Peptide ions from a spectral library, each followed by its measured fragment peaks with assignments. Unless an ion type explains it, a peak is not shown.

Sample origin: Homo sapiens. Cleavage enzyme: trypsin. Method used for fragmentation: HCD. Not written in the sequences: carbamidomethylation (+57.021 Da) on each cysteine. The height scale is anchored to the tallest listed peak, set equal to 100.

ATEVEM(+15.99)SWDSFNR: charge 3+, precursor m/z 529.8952
120.081	11	F immonium
145.097	17	a2
155.081	7	b2-H2O
159.092	31	W immonium
173.092	20	b2
175.119	5	y1
201.123	6	EV-CO internal
211.107	3	EV-H2O internal
213.086	3	TE-H2O internal
229.118	6	EV internal
231.097	4	TE internal
235.107	3	SF internal
246.124	4	SW-CO internal
259.074	4	EM(+15.99)-H2O internal
274.118	5	SW internal
277.084	7	EM(+15.99) internal
284.124	14	b3-H2O
289.161	11	y2
302.137	9	b3
373.206	3	a4
376.154	3	VEM(+15.99) internal
389.143	3	SWD internal
401.201	5	b4
404.175	6	y6-NH3++
412.688	3	y6++
421.153	3	M(+15.99)SW internal
436.229	16	y3
512.236	3	b5-H2O
520.717	3	y8-H2O++
523.262	50	y4
536.179	2	M(+15.99)SWD internal
620.280	8	y5-H2O
621.268	6	y5-NH3
638.288	100	y5
659.276	3	b6-H2O
677.283	4	b6
746.301	7	b7-H2O
764.309	6	b7
824.367	12	y6
893.388	4	y7-H2O
911.398	14	y7
1058.430	3	y8
How sure: 0.99